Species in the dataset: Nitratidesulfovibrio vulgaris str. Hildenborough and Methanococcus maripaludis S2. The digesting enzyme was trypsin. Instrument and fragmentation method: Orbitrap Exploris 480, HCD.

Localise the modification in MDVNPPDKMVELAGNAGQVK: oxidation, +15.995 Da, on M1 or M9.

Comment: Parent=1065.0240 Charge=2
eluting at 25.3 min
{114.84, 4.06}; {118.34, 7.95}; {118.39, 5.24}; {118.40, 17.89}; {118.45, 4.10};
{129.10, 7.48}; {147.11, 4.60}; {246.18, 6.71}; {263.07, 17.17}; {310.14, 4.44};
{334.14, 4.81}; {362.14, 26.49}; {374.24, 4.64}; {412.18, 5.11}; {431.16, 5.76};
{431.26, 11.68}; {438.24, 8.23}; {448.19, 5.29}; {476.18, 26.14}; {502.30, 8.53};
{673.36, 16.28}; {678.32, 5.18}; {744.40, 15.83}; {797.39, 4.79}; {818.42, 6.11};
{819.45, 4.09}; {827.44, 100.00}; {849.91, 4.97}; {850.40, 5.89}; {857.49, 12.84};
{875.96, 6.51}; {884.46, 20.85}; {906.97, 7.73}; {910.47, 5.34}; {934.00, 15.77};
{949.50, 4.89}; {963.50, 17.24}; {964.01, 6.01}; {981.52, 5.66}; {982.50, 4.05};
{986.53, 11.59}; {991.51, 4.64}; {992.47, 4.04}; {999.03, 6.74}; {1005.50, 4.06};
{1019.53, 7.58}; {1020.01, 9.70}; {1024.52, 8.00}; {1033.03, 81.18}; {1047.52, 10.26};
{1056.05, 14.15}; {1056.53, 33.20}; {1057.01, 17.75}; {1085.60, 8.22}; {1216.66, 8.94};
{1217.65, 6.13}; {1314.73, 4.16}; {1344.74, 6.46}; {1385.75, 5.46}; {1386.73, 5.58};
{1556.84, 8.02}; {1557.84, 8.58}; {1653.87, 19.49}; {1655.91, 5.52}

The observation of b3+ at 362.14, b4+ at 476.18 and y16++ at 827.44 is consistent with M1 and inconsistent with M9. M(ox)DVNPPDKMVELAGNAGQVK, modified at M1.

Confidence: 0.99
Explained peaks:
- y1-H2O+, 129.10
- y1+, 147.11
- y2+, 246.18
- b2+, 263.07
- internal PPD, 310.14
- a3+, 334.14
- b3+, 362.14
- y3+, 374.24
- b4-CH4SO+, 412.18
- y4+, 431.26
- internal PPDK, 438.24
- a4+, 448.19
- b4+, 476.18
- y5+, 502.30
- y7+, 673.36
- y8+, 744.40
- y16-H2O++, 818.42
- y16++, 827.44
- b16++, 849.91
- b16++ isotope, 850.40
- y9+, 857.49
- y17-NH3++, 875.96
- y17++, 884.46
- y18++, 934.00
- y19-H2O++, 982.50
- y10+, 986.53
- y19++, 991.51
- precursor-CH4SO++, 1033.03
- precursor-NH3++, 1056.53
- y11+, 1085.60
- y13+, 1344.74
- y15+, 1556.84
- y15+ isotope, 1557.84
- y16+, 1653.87